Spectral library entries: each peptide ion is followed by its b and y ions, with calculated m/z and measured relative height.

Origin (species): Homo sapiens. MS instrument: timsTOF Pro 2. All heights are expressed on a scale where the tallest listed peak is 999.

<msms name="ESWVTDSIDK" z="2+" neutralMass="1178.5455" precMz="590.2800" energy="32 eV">
<peak_mz>262.1397 403.1612 502.2296 577.2828 678.3304 718.3043 777.3989 805.3363 963.4782 1050.5103</peak_mz>
<height>999 412 358 601 875 348 661 194 412 104</height>
<ion>"y2" "b3" "b4" "y5" "y6" "b6" "y7" "b7" "y8" "y9"</ion>
</msms>

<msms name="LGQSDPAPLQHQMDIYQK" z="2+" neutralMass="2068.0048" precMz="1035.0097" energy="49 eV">
<peak_mz>275.1714 299.1714 386.2034 438.2347 501.2303 551.3188 598.2831 666.3457 669.3203 766.3730 797.3862 879.4570 925.4448 1007.5156 1062.5037 1144.5746 1190.5623 1272.6332 1303.6464 1400.6991 1403.6736 1471.7362 1518.7006 1568.7889</peak_mz>
<height>999 318 434 450 574 248 229 280 590 186 210 140 288 242 323 283 194 272 210 191 127 205 253 62</height>
<ion>"y2" "b3" "b4" "y3" "b5" "y4" "b6" "y5" "b7" "b8" "y6" "b9" "y7" "b10" "y8" "b11" "y9" "b12" "y10" "y11" "b13" "y12" "b14" "y13"</ion>
</msms>

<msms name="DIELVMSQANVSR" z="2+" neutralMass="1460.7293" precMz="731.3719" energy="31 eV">
<peak_mz>229.1183 358.1609 471.2449 475.2623 546.2994 570.3134 674.3580 701.3538 761.3900 788.3859 892.4305 916.4445 987.4816 991.4990 1104.5830 1287.6249</peak_mz>
<height>491 508 491 639 401 479 325 180 378 203 999 340 444 320 250 270</height>
<ion>"b2" "b3" "b4" "y4" "y5" "b5" "y6" "b6" "y7" "b7" "y8" "b8" "b9" "y9" "y10" "b12"</ion>
</msms>

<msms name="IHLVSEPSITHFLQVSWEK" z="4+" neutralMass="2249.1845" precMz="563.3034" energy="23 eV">
<peak_mz>251.1503 340.1923 364.2343 388.7005 432.2347 463.3027 549.2667 550.3348 637.8300 648.3351 679.3774 694.3721 737.8881 737.9062 786.4145 889.4778 894.4518 1173.6051</peak_mz>
<height>337 610 429 371 665 368 334 417 426 408 558 999 962 904 481 242 294 169</height>
<ion>"b2" "b6(2+)" "b3" "y6(2+)" "b8(2+)" "b4" "y4" "b5" "y10(2+)" "y5" "b6" "y11(2+)" "y12(2+)" "b13(2+)" "y13(2+)" "y7" "y15(2+)" "y9"</ion>
</msms>

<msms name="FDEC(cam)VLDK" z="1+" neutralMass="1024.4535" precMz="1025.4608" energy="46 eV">
<peak_mz>474.2922 552.1759 634.3229 651.2443 763.3655 764.3284</peak_mz>
<height>652 520 777 784 62 999</height>
<ion>"y4" "b4" "y5" "b5" "y6" "b6"</ion>
</msms>

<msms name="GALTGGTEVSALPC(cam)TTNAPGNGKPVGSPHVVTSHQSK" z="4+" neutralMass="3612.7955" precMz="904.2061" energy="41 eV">
<peak_mz>343.1976 687.3308 687.3420 730.3862 786.3992 786.4105 885.4789 944.4684 992.5216 1057.5524 1119.5906</peak_mz>
<height>660 616 508 999 937 633 963 785 580 473 571</height>
<ion>"b4" "b8" "y6" "y14(2+)" "b9" "y7" "y8" "b11" "y20(2+)" "b12" "y10"</ion>
</msms>

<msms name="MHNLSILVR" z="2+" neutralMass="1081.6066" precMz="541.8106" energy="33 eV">
<peak_mz>274.1874 383.1496 587.3875 700.4716 814.5145</peak_mz>
<height>639 999 366 513 775</height>
<ion>"y2" "b3" "y5" "y6" "y7"</ion>
</msms>